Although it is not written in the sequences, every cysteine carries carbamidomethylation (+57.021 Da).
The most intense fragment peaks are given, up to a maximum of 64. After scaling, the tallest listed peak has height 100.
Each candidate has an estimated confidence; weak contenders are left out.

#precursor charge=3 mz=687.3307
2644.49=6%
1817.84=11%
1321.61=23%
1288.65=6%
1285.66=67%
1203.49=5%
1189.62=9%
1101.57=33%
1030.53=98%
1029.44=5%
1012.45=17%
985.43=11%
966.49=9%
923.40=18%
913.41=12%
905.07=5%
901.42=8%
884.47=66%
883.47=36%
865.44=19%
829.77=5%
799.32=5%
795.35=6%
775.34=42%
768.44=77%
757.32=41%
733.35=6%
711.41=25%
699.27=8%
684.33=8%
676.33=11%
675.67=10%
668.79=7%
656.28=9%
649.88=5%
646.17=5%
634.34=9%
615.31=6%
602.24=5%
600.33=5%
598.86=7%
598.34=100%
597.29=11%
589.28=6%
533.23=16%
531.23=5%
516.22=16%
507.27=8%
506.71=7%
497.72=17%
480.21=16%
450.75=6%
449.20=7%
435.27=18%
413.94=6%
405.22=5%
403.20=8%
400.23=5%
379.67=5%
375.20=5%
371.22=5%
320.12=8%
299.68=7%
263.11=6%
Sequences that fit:
#1 EIKDECPSAFDGLYFLR (confidence 99%)
Modified residues: only the fixed ones | Mass error: -0.9 ppm | Bonds covered: 10 of 16 | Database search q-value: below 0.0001 | Protein: Intelectin-1 (ITLN1, Q8WWA0) | Residues: 43-59 | Taxon: Homo sapiens | Order not fixed by the main ion series: E1-I2, D4-C6, P7-S8, F15-R17
What each peak is: 299.68 y4(2+), 320.12 int. FDG, 371.22 b3, 435.27 y3, 449.20 int. DGLY, 480.21 b8(2+), 507.27 y8-17(2+), 597.29 b5-18, 598.34 y4, 711.41 y5, 757.32 b6-18, 768.44 y6, 775.34 b6, 865.44 y7-18, 883.47 y7, 1012.45 b9-18, 1030.53 y8, 1101.57 y9, 1285.66 y11, 1817.84 y15

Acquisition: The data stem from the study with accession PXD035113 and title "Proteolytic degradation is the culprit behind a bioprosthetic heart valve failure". Organism of origin: Homo sapiens. Protein cleavage by trypsin. The peptides were measured on maXis.